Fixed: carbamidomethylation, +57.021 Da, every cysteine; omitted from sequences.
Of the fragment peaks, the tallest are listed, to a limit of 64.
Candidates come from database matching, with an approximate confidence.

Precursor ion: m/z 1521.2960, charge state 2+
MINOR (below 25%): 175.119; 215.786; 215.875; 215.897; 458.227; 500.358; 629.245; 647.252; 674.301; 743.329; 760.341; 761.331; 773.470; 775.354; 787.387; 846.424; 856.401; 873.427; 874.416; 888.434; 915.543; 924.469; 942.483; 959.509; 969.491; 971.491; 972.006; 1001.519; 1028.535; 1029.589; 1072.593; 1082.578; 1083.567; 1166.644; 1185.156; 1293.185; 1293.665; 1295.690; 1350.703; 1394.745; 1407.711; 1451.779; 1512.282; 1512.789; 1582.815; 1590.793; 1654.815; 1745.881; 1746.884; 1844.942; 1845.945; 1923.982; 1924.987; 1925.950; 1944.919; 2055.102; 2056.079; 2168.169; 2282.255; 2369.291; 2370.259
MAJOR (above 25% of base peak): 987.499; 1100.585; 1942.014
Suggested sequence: VKDDSESLLLPVYMGVEHNAASWLVLR
Conf.: 99%
Alternative assignments: none found
Formula: C137H217N35O41S; Error: +2.7 ppm; Backbone bonds with an ion: 19 of 26; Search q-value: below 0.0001; Neutral mass: 3040.577 Da; Residues the ladder does not order: V1-K2, S5-E6, S22-W23, L24-L26
Peak assignments:
y_1+ 175.119
b_4+ 458.227
y_4+ 500.358
b_6+ 674.301
b_7-H2O+ 743.329
b_7+ 761.331
y_6+ 773.470
b_14-NH3++ 787.387
a_8+ 846.424
b_8-H2O+ 856.401
b_8+ 874.416
y_8+ 915.543
a_9+ 959.509
b_9-H2O+ 969.491
b_9+ 987.499
y_9+ 1029.589
a_10+ 1072.593
b_10-H2O+ 1082.578
b_10-NH3+ 1083.567
b_10+ 1100.585
y_10+ 1166.644
y_11+ 1295.690
y_12+ 1394.745
y_25++ 1407.711
y_13+ 1451.779
parent-H2O++ 1512.282
parent-NH3++ 1512.789
y_14+ 1582.815
b_14+ 1590.793
y_15+ 1745.881
b_16+ 1746.884
y_16+ 1844.942
y_16+ M+1 1845.945
y_17-H2O+ 1923.982
y_17-NH3+ 1924.987
y_17+ 1942.014
y_18+ 2055.102
y_19+ 2168.169

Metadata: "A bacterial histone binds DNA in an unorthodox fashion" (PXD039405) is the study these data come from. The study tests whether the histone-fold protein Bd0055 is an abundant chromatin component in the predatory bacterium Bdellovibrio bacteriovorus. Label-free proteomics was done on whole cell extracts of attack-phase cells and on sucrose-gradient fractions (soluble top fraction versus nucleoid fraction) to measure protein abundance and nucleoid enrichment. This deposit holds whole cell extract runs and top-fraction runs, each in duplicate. The sample: organism: Bdellovibrio bacteriovorus; material: cells; extract: whole cell extract; method: Q Exactive, HCD, 120 min gradient. The digestion used trypsin. Fragmentation was done with HCD.